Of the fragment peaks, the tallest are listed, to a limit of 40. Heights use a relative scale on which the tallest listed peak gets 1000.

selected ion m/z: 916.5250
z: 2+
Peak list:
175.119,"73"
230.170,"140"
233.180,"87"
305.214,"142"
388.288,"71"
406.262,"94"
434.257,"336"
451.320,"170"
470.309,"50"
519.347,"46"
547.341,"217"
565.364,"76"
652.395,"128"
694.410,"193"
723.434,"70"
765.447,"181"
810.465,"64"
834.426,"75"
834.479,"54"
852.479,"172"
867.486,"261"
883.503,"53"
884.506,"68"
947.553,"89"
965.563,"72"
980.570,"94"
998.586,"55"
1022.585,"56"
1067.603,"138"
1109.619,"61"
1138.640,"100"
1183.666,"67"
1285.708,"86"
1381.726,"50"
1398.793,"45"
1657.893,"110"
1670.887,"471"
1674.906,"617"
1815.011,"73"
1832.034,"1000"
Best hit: (tmtpro)-EIFASIGSASNK(tmtpro) 99%
Chemical formula: C69[13C]14H136N16[15N]4O25
Precursor mass error: +1.0 ppm
Intensity explained: 66%
Backbone bonds with an ion: 11 of 11
From protein: Cullin-9 (LOC103064951, A0A9F5J6G6)
Position in protein: 825-836
Protein's organism: Python bivittatus
Residues the ladder does not order: none
Fragment matches: 305.21 [tag ion] | 406.26 [a(1)] | 434.26 [b(1)] | 451.32 [y(1)] | 519.35 [a(2)] | 547.34 [b(2)] | 565.36 [y(2)] | 652.40 [y(3)] | 694.41 [b(3)] | 723.43 [y(4)] | 765.45 [b(4)] | 810.47 [y(5)] | 852.48 [b(5)] | 867.49 [y(6)] | 947.55 [b(6)-H2O] | 965.56 [b(6)] | 980.57 [y(7)] | 1022.59 [b(7)] | 1067.60 [y(8)] | 1109.62 [b(8)] | 1138.64 [y(9)] | 1285.71 [y(10)] | 1381.73 [b(11)] | 1398.79 [y(11)] | 1832.03 [parent]

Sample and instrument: Sample species: Python bivittatus. Sample details: material: heart ventricle tissue; mixed: pooled feeding timepoints (TMT multiplex). Cleaved with trypsin. MS/MS acquired on Q Exactive HF-X. Processing: isotope clusters collapsed and converted to charge 1; other peaks left as measured.